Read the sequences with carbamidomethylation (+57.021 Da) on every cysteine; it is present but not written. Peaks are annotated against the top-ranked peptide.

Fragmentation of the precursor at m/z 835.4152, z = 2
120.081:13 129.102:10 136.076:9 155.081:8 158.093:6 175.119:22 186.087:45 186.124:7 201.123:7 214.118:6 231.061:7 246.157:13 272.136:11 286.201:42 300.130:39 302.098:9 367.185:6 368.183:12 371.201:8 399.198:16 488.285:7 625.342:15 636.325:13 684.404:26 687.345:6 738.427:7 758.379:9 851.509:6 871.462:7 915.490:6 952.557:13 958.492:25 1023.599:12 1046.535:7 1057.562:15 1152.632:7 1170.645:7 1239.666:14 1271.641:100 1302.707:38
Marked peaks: 175.119 [y(1)] | 246.157 [y(2)] | 915.490 [y(9)] | 1046.535 [y(10)] | 1271.641 [y(13)] | 636.325 [y(13)++] | 186.087 [b(2)] | 300.130 [b(3)] | 399.198 [b(4)] | 158.093 [a(2)] | 272.136 [a(3)] | 371.201 [a(4)] | 155.081 [int PG] | 186.124 [int NV-CO] | 214.118 [int NV]
Suggested sequence: NANVPGAMAEVVAAEAR
Probability: 90%
PTMs: none
Monoisotopic mass: 1668.8254 Da
Matched intensity: 48%
Cleavages seen: 7 of 16
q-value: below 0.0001
Organism: Myxococcus xanthus
Neutral mass: 1668.816 Da
Probable second peptide in the scan: DDAESEATLLHALER (2+, m/z 835.40): 231.061 [b(2)] | 302.098 [b(3)] | 488.285 [y(4)] | 625.342 [y(5)] | 738.427 [y(6)] | 851.509 [y(7)] | 952.557 [y(8)] | 1023.599 [y(9)] | 1152.632 [y(10)] | 1239.666 [y(11)]

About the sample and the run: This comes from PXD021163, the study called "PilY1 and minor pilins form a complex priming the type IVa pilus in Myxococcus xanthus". Sample: Myxococcus xanthus DK 1622. Sample details: strain: DK1622 derivative. Proteolysis was carried out with trypsin. Instrument | Q Exactive.